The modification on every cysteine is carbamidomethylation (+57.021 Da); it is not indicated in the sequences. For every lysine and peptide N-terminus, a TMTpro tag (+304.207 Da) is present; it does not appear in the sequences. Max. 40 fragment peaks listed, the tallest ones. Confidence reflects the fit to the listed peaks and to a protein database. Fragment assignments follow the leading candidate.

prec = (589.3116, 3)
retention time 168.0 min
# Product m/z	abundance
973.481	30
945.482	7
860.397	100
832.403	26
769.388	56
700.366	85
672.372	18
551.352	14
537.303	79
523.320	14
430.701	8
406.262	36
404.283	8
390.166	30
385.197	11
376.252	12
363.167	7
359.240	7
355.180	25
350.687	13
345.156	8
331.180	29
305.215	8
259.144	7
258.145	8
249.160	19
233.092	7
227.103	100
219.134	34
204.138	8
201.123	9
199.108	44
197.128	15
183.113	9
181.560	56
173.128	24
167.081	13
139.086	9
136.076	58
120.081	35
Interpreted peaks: y2+ +SI at 219.134, b1+ +T at 406.262, b2+ +M at 537.303, b3+ +Y at 700.366, b4+ +C at 860.397, b5+ +I at 973.481, y2-H2O+ at 201.123, a3+ at 672.372, a4+ at 832.403, a5+ at 945.482, internal-VSA at 258.145, internal-SAFG at 363.167, Imm-F at 120.081, Imm-Y at 136.076, intact tag at 305.215
Candidates:
  TMYCIVSAFGLSI	0.99
Monoisotopic mass: 1764.9115 Da
Mass error: +0.8 ppm
Intensity explained: 50%
Bond coverage: 6 of 12
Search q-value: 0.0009
Source protein: Dynein light chain Tctex-type 1 (DYNLT1, P63172)
Residues: 101-113
Order not shown by the fragments: V6-L11, S12-I13

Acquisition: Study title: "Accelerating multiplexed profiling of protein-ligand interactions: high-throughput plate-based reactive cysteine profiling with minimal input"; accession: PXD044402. Biological source: Homo sapiens. Experimental condition: strain: HEK293T; material: cell lysate; extract: DBIA-labelled cysteine peptides, streptavidin enrichment. Enzyme used for proteolysis: trypsin. Data were collected with HCD fragmentation on Orbitrap Eclipse.